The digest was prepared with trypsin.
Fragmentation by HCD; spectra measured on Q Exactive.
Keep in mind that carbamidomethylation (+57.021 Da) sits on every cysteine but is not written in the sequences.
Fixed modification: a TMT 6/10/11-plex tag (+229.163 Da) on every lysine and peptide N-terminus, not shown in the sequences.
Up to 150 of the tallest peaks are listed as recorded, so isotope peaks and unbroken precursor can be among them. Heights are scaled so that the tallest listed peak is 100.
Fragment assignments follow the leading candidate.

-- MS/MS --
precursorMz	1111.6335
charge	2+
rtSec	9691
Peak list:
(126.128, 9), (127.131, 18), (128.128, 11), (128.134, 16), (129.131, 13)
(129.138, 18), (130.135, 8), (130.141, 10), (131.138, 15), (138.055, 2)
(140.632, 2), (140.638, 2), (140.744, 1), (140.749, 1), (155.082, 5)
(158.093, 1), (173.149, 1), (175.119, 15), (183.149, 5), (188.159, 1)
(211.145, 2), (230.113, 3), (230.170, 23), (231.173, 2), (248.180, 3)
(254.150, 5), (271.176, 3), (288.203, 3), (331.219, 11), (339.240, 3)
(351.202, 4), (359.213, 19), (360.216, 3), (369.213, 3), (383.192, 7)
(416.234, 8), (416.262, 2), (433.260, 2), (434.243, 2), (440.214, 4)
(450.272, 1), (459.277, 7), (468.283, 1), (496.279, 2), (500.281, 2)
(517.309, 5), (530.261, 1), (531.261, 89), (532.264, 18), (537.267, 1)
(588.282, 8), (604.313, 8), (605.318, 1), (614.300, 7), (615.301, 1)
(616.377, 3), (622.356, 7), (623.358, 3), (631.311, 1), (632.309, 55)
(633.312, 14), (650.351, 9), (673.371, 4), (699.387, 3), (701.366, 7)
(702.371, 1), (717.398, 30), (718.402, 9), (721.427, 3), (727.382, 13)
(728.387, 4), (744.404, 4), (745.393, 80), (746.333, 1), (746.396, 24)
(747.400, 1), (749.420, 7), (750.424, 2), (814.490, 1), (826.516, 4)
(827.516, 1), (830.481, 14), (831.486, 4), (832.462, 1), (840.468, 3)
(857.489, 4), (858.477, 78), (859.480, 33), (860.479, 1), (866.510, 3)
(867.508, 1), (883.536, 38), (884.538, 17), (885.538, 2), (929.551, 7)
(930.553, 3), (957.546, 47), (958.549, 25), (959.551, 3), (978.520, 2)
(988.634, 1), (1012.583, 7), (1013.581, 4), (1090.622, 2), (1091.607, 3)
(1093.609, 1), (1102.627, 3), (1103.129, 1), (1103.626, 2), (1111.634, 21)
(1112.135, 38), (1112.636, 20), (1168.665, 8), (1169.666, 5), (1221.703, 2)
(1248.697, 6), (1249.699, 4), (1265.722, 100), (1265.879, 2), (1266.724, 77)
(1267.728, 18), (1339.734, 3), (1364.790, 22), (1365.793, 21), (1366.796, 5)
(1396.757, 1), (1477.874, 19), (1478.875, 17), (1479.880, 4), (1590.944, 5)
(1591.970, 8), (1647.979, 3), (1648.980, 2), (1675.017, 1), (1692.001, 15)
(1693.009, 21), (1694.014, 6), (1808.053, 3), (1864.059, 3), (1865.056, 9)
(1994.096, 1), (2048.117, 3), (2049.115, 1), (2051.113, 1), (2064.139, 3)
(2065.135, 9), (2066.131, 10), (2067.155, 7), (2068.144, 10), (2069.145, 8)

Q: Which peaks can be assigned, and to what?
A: reporter ion at 126.13, reporter ion at 127.13, reporter ion at 128.13, reporter ion at 128.13, reporter ion at 129.13, reporter ion at 129.14, reporter ion at 130.14, reporter ion at 130.14, reporter ion at 131.14, int. PG at 155.08, y1-NH3 at 158.09, y1 at 175.12, int. PI-CO at 183.15, int. PI at 211.15, int. TQ at 230.11, tag ion at 230.17, tag ion isotope at 231.17, int. VPG at 254.15, y2-NH3 at 271.18, y2 at 288.20, a1 at 331.22, b1 at 359.21, b1 isotope at 360.22, int. PGVE at 383.19, b2 at 416.23, y3 at 416.26, int. PGVEG at 440.21, y4-NH3 at 500.28, y4 at 517.31, b3 at 531.26, b3 isotope at 532.26, int. PGVEGP at 537.27, a4 at 604.31, a4 isotope at 605.32, b4-H2O at 614.30, b4-H2O isotope at 615.30, y5 at 616.38, b4 at 632.31, b4 isotope at 633.31, a5 at 717.40, a5 isotope at 718.40, b5-H2O at 727.38, b5-H2O isotope at 728.39, b5 at 745.39, b5 isotope at 746.40, b5 2nd isotope at 747.40, y7 at 826.52, y7 isotope at 827.52, a6 at 830.48, a6 isotope at 831.49, b6-H2O at 840.47, b6 at 858.48, b6 isotope at 859.48, b6 2nd isotope at 860.48, y8-NH3 at 866.51, y8-NH3 isotope at 867.51, y8 at 883.54, y8 isotope at 884.54, y8 2nd isotope at 885.54, a7 at 929.55, a7 isotope at 930.55, b7 at 957.55, b7 isotope at 958.55, b7 2nd isotope at 959.55, y9 at 1012.58, y9 isotope at 1013.58, b9-H2O at 1093.61, p-H2O 2+ at 1102.63, p-H2O 2+ isotope at 1103.13, p-H2O 2+ 2nd isotope at 1103.63, p 2+ at 1111.63, p 2+ isotope at 1112.14, p 2+ 2nd isotope at 1112.64, y11 at 1168.67, y11 isotope at 1169.67, y12-NH3 at 1248.70, y12-NH3 isotope at 1249.70, y12 at 1265.72, y12 isotope at 1266.72, y12 2nd isotope at 1267.73, b11 at 1339.73, y13 at 1364.79, y13 isotope at 1365.79, y13 2nd isotope at 1366.80, b12 at 1396.76, y14 at 1477.87, y14 isotope at 1478.88, y14 2nd isotope at 1479.88, y15 at 1590.94, y16 at 1692.00, y16 isotope at 1693.01, y16 2nd isotope at 1694.01, y18 at 1864.06

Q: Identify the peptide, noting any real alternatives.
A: EGDTIIVPGVEGPIVTQIR
How sure: 99%